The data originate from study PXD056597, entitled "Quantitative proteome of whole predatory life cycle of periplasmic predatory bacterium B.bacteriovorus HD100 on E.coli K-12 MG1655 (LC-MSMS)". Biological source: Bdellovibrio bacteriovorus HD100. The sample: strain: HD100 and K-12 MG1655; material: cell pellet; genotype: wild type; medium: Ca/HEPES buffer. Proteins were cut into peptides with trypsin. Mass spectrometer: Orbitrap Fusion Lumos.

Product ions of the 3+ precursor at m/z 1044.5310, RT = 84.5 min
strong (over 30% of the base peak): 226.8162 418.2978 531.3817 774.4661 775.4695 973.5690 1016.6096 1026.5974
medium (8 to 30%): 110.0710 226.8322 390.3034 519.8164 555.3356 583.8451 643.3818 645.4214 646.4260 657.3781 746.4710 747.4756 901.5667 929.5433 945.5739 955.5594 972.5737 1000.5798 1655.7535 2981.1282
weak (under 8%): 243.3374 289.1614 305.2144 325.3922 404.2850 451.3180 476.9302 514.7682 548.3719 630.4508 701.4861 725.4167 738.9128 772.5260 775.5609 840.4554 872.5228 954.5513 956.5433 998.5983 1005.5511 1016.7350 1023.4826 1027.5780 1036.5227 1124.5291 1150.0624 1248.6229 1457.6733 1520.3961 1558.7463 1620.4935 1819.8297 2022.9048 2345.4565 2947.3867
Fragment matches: 110.0710 (immonium H); 289.1614 (y2); 305.2144 (intact tag); 404.2850 (b1); 519.8164 (b7^2); 555.3356 (b8^2); 583.8451 (b9^2); 630.4508 (b3); 657.3781 (b10^2); 701.4861 (b4); 738.9128 (b11^2); 772.5260 (b5); 901.5667 (b6); 1023.4826 (y8); 1124.5291 (y9); 1457.6733 (y12); 1655.7535 (y14); 2022.9048 (y17)
Top candidate: (+304.21)-VLLAAEHAGFYPTGEFTQLNSYENR
Confidence in the match: 0.99
Elemental formula: C136[13C]7H212N34[15N]2O43 | Calculated mass: 3130.5685 Da | Matched intensity: 20% | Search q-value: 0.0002